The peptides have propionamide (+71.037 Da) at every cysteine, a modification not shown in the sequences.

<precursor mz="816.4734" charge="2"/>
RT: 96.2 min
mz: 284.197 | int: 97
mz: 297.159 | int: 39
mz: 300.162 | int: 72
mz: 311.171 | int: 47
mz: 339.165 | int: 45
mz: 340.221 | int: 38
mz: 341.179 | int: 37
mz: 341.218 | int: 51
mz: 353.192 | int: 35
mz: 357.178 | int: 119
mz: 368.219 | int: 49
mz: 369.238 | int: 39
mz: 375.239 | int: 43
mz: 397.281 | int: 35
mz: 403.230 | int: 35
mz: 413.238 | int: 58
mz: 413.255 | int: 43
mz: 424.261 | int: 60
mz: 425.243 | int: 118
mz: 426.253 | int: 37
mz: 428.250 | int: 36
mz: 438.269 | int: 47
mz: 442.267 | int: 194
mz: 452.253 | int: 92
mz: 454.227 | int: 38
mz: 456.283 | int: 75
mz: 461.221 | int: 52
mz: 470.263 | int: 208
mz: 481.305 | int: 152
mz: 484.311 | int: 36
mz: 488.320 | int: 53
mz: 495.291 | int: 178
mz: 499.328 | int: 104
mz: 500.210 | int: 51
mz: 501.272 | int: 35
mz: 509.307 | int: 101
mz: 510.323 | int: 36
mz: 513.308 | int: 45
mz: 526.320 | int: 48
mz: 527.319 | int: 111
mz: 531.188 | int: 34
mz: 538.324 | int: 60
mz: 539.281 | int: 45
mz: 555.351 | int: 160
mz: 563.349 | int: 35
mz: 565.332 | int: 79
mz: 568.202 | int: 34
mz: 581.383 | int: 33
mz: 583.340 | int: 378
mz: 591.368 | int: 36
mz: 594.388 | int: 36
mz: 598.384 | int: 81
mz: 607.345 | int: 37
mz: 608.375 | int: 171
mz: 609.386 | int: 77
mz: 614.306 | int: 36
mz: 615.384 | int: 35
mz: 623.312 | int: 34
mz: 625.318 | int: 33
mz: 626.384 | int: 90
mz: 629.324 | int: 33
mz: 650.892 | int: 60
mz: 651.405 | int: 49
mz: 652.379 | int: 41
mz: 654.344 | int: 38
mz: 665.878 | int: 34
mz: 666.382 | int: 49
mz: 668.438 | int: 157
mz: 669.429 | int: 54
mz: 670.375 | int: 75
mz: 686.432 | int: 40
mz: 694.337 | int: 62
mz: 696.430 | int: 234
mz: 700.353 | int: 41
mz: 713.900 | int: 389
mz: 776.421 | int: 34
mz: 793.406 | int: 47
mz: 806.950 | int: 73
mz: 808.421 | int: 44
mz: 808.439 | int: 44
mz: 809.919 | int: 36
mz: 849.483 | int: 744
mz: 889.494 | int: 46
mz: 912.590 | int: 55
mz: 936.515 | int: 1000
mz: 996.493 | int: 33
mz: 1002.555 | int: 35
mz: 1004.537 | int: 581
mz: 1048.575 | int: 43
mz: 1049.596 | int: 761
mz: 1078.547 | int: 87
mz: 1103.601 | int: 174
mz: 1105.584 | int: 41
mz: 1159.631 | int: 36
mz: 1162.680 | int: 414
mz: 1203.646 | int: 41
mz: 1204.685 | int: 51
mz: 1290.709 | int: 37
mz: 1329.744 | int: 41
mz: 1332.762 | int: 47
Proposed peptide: GLEGLLLSPTYLSLR - 99%
Formula: C75H126N18O22
Theoretical neutral mass: 1630.9294 Da
Intensity explained: 49%
Bond coverage: 7 of 14
Species: Homo sapiens
Observed mass: 1630.932 Da
Cleavage: one end was not made by the enzyme
Assigned peaks: y3 = 375.239 | y4 = 488.320 | y7 = 849.483 | y7^2 = 425.243 | y8 = 936.515 | y9 = 1049.596 | y10 = 1162.680 | b4 = 357.178 | b5 = 470.263 | b6 = 583.340 | b7 = 696.430 | b4-18 = 339.165 | b5-18 = 452.253 | b6-18 = 565.332 | a5 = 442.267 | a6 = 555.351 | a7 = 668.438 | internal GLL = 284.197 | internal GLLL = 397.281 | internal LEGL = 413.238

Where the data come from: Material from Homo sapiens was analysed. Recorded for this sample: material: cerebral cortex; clinical group: chronic traumatic encephalopathy; extract: sarkosyl-insoluble fraction. Proteins were subjected to digestion with trypsin. The experiment used timsTOF Pro as its mass spectrometer.